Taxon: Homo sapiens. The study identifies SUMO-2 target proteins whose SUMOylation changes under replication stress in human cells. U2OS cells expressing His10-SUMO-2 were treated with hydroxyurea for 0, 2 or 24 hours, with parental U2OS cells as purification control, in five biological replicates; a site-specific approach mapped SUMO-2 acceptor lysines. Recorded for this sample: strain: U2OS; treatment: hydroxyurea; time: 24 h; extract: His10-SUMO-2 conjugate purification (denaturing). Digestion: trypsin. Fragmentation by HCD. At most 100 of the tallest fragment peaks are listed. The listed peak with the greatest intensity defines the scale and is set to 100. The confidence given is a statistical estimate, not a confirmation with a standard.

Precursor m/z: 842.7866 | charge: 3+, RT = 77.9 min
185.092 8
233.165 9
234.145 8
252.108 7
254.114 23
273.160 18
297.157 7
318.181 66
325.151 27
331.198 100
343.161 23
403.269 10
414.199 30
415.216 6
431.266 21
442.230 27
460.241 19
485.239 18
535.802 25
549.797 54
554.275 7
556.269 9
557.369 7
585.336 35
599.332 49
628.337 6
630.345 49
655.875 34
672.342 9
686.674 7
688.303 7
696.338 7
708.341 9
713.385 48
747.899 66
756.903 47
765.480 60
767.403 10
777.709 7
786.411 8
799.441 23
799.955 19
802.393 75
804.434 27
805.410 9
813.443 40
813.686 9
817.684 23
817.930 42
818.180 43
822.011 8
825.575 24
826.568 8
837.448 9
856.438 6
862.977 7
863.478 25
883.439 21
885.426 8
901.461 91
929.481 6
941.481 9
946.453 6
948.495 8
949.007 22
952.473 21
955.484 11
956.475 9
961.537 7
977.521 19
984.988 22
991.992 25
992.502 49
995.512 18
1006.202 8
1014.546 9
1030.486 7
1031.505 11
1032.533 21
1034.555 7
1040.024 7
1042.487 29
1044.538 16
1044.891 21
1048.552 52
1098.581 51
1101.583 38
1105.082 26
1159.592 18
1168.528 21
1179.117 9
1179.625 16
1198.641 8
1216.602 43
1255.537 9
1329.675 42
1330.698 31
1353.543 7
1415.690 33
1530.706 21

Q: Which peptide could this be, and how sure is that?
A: GLFILTC(cam)RHVIDSIVGDGIEPSK
Probability: 99%

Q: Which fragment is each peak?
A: 185.092 int PS | 234.145 y2 | 318.181 b3 | 331.198 y3 | 343.161 int GDGI | 403.269 a4 | 415.216 int VIDS | 431.266 b4 | 442.230 y4-H2O | 460.241 y4 | 549.797 b9++ | 599.332 b10++ | 630.345 y6 | 655.875 b11++ | 713.385 b12++ | 747.899 b13-H2O++ | 756.903 b13++ | 802.393 y8 | 804.434 b14-H2O++ | 813.443 b14++ | 862.977 b15++ | 883.439 y9-H2O | 901.461 y9 | 941.481 y17++ | 949.007 b17++ | 961.537 b8 | 977.521 b18++ | 991.992 y18++ | 992.502 y18++ 13C | 1014.546 y10 | 1040.024 y19-NH3++ | 1048.552 y19++ | 1098.581 b9 | 1101.583 y11 | 1105.082 y20++ | 1216.602 y12 | 1329.675 y13

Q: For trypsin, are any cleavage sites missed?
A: 1 altogether: after R8.

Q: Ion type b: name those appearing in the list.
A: b3, b4, b8, b9, b10, b11, b12, b13, b14, b15, b17 and b18.

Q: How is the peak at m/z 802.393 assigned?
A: That peak, m/z 802.393, is y8: the last 8 residues (GDGIEPSK), charge 1+.

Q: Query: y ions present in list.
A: y2, y3, y4, y6, y8, y9, y10, y11, y12, y13, y17, y18, y19 and y20.